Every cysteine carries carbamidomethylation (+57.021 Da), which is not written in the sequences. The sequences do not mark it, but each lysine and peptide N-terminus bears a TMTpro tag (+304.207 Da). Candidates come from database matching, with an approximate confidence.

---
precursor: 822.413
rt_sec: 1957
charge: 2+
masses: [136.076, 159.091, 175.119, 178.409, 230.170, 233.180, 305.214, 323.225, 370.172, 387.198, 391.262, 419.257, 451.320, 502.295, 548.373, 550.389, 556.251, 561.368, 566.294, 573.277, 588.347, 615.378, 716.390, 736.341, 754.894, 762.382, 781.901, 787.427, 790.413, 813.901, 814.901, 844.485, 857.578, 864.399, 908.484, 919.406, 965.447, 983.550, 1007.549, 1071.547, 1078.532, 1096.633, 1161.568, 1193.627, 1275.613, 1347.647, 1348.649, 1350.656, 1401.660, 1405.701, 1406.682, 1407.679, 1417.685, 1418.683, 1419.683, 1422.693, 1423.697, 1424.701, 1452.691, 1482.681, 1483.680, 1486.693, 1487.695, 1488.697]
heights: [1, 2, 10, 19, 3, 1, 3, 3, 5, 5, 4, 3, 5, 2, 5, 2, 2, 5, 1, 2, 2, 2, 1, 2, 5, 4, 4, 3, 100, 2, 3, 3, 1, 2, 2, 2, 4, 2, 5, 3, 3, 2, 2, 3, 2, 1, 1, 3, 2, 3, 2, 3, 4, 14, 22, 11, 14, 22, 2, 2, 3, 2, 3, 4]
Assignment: NM(ox)ITQYWPDR
Probability correct: 99%
Competing matches: -
Elemental formula: C67[13C]7H111N17[15N]2O21S
Calculated mass: 1642.8098 Da
Explained intensity: 49%
Taxon: Homo sapiens
Peak identities: 136.076: imm. Y, 159.091: imm. W, 175.119: y1, 305.214: tag ion, 370.172: y3-NH3, 387.198: y3, 391.262: a1, 419.257: b1, 502.295: b2-CH4SO, 556.251: y4-NH3, 566.294: b2, 573.277: y4, 615.378: b3-CH4SO, 736.341: y5, 790.413: prec-CH4SO²⁺, 813.901: prec-NH3²⁺, 844.485: b5-CH4SO, 864.399: y6, 908.484: b5, 965.447: y7, 1007.549: b6-CH4SO, 1071.547: b6, 1078.532: y8, 1161.568: y9-CH4SO, 1193.627: b7-CH4SO, 1405.701: b9-CH4SO, 1452.691: b9-NH3

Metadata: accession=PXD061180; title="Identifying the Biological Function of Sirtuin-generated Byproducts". The sample originates from Homo sapiens. The sample: strain: HCT116; material: cell lysate; extract: soluble fraction after 48-58 °C heat gradient; multiplexed treatments: water control, O-acetyl-ADP-ribose, ADP-ribose, nicotinamide, NAD, AMP (1 mM each). The proteins underwent trypsin digestion. Recorded with HCD fragmentation (instrument: Orbitrap Fusion Lumos).